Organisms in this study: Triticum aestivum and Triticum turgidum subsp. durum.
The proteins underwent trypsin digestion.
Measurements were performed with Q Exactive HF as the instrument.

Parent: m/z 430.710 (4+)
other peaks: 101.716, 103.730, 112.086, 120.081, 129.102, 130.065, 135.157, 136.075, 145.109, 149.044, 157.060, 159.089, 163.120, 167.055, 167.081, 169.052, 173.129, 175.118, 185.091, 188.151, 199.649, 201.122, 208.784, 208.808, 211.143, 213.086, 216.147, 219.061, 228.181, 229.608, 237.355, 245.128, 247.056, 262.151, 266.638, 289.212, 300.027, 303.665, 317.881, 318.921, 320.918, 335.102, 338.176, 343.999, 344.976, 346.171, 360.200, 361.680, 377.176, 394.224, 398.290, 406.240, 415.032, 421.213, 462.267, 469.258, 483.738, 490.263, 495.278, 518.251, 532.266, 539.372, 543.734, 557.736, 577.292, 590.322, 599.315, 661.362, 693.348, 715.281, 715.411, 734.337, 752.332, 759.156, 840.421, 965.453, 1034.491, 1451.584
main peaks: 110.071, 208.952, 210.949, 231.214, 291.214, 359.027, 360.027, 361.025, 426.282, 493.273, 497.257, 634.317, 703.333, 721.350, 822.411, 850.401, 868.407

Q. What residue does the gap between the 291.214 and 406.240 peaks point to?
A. Subtraction gives 115.026, which matches the residue mass of aspartate (D) (115.027).

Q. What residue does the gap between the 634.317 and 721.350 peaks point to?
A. The gap equals 87.033 and corresponds to serine (S), which has a residue mass of 87.032.

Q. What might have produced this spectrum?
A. [iTRAQ4plex]-SQHHSFPC[Methylthio]ISDK[iTRAQ4plex]
Estimated confidence: 0.99

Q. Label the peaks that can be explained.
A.
- y1+ +K[iTRAQ4plex], 291.214
- y2+ +D, 406.240
- y3+ +S, 493.273
- b2+ +[iTRAQ4plex]-SQ, 360.200
- b3+ +H, 497.257
- b4+ +H, 634.317
- b5+ +S, 721.350
- b6+ +F, 868.407
- b8++ +PC[Methylthio], 557.736
- b5-H2O+, 703.333
- b6-H2O+, 850.401
- a3+, 469.258
- a6+, 840.421
- internal-IS-CO, 173.129
- internal-IS, 201.122
- internal-PC[Methylthio]-CO, 219.061
- internal-FP, 245.128
- internal-PC[Methylthio], 247.056
- Imm-H, 110.071
- Imm-F, 120.081
- whole tag, 145.109